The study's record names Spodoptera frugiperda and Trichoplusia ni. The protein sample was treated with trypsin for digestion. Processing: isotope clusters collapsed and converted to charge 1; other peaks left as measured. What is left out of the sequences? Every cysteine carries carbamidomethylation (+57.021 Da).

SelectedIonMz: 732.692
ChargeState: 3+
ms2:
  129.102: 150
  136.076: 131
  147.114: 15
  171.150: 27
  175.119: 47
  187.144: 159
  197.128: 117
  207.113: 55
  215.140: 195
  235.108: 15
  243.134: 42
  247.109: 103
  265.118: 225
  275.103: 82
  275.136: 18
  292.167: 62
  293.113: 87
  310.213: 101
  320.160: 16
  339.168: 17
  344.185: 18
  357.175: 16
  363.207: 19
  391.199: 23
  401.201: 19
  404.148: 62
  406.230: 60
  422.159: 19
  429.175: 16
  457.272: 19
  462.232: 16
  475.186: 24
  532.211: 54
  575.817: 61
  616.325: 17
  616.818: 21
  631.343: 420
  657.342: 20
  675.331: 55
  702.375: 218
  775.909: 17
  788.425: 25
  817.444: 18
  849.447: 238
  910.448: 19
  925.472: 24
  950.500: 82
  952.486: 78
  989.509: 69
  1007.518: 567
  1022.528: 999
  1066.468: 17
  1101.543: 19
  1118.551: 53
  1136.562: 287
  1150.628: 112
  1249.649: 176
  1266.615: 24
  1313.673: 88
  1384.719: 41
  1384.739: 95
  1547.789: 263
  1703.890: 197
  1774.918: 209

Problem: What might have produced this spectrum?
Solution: EYEAGVYAYKPHIEELER (confidence 0.99)

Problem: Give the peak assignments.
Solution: 175.119 (y1), 675.331 (y5), 788.425 (y6), 925.472 (y7), 1022.528 (y8), 1150.628 (y9), 575.817 (y9++), 1313.673 (y10), 657.342 (y10++), 1384.719 (y11), 1547.789 (y12), 1703.890 (y14), 1774.918 (y15), 952.486 (y16++), 293.113 (b2), 422.159 (b3), 275.103 (b2-H2O), 404.148 (b3-H2O), 475.186 (b4-H2O), 532.211 (b5-H2O), 265.118 (a2), 207.113 (internal-YA-CO), 215.140 (internal-IE-CO), 235.108 (internal-YA), 243.134 (internal-IE), 292.167 (internal-YK), 320.160 (internal-GVY), 357.175 (internal-EAGV), 391.199 (internal-AGVY), 136.076 (Imm-Y)

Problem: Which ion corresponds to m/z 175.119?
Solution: The peak at m/z 175.119 belongs to y1, i.e. the last residue (R), charge 1+.